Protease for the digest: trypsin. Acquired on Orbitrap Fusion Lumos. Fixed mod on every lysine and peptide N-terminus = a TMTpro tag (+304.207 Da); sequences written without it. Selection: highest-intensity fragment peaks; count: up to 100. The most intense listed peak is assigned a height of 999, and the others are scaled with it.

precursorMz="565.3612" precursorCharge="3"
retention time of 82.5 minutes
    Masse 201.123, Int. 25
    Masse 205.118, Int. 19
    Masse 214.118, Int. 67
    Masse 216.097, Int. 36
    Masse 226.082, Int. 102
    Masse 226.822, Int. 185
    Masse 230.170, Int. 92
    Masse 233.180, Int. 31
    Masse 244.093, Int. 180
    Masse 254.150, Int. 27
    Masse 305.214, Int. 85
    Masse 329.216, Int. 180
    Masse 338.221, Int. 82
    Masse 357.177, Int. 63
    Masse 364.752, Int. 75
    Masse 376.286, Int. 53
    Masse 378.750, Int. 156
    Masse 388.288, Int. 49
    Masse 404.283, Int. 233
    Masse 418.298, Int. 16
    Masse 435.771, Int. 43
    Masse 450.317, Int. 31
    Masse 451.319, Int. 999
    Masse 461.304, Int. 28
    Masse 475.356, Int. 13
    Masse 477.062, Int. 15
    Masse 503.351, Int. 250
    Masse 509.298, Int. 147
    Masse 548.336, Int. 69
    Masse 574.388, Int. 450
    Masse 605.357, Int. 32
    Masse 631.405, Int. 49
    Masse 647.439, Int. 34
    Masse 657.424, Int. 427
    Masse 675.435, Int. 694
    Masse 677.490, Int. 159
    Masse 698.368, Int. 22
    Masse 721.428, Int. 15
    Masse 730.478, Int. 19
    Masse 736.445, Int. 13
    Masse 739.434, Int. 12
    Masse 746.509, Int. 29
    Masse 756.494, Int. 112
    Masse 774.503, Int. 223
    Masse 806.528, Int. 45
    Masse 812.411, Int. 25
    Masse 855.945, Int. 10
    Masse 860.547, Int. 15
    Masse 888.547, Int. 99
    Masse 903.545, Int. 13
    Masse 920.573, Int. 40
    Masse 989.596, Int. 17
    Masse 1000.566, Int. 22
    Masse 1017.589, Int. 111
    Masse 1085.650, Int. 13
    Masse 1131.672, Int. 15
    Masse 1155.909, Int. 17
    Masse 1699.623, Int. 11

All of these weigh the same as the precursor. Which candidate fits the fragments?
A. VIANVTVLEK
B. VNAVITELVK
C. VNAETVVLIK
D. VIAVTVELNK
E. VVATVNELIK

Option E. Matched b and y ions by option: 2 for A, 2 for B, 4 for C, 2 for D and 11 for E.

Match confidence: 99%
Annotated peaks:
- 451.32: y1
- 677.49: y3
- 806.53: y4
- 920.57: y5
- 404.28: b1
- 503.35: b2
- 574.39: b3
- 675.44: b4
- 774.50: b5
- 888.55: b6
- 1017.59: b7
- 903.55: y5-NH3
- 657.42: b4-H2O
- 756.49: b5-H2O
- 1000.57: b7-NH3
- 376.29: a1
- 475.36: a2
- 647.44: a4
- 746.51: a5
- 860.55: a6
- 989.60: a7
- 201.12: int TV
- 214.12: int VN
- 216.10: int NE-CO
- 226.08: int NE-H2O
- 244.09: int NE
- 357.18: int NEL
- 305.21: tag ion